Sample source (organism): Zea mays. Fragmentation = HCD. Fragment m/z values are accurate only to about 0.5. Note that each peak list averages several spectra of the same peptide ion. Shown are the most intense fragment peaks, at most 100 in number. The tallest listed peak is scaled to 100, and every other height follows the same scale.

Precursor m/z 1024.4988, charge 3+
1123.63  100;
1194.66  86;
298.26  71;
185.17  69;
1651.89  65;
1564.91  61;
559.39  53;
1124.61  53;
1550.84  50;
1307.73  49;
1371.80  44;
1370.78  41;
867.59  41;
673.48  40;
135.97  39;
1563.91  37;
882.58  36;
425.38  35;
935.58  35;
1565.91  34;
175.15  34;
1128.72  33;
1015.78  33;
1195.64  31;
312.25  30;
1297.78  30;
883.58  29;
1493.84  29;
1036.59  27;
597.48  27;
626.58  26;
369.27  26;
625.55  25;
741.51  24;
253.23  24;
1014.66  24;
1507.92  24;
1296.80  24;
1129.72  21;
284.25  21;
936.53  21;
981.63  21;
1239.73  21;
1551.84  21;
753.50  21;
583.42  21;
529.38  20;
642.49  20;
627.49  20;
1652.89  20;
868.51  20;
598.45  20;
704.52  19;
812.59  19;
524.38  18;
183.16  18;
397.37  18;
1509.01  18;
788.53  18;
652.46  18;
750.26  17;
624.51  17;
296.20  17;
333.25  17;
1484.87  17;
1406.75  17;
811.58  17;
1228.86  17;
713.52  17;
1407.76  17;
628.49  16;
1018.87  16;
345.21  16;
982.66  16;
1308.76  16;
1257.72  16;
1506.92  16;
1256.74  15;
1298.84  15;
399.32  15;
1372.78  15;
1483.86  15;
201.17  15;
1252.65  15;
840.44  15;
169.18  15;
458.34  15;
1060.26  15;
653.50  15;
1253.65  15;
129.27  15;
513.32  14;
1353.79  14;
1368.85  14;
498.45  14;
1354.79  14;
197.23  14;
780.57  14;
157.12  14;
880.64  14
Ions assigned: {"135.97": "imm. Y", "175.15": "y1+", "312.25": "y2+", "425.38": "y3+", "458.34": "b4+", "524.38": "y4+", "652.46": "y5+", "753.50": "b7+", "780.57": "y6+", "840.44": "b8+", "867.59": "y7+", "868.51": "y7+ isotope", "935.58": "b9-H2O+", "1014.66": "y8+", "1018.87": "precursor-H2O+++", "1060.26": "y18++", "1123.63": "b11+", "1124.61": "b11+ isotope", "1128.72": "y9+", "1129.72": "y9+ isotope", "1228.86": "y21++", "1239.73": "y10-NH3+", "1252.65": "b12+", "1253.65": "b12+ isotope", "1256.74": "y10+", "1307.73": "y23++", "1353.79": "y11-H2O+", "1354.79": "y11-H2O+ isotope", "1371.80": "y11+", "1372.78": "y11+ isotope", "1406.75": "b14-H2O+", "1407.76": "b14-H2O+ isotope", "1484.87": "y12+"}
Top candidate: DDINSAHSLAVEATYIN(deam)QNFSQQVLHR
Certainty: 60%
Other candidates: DDINSAHSLAVEATYINQN(deam)FSQQVLHR - 20%; DDINSAHSLAVEATYINQ(deam)NFSQQVLHR - 15%
These differ only in where the modification sits.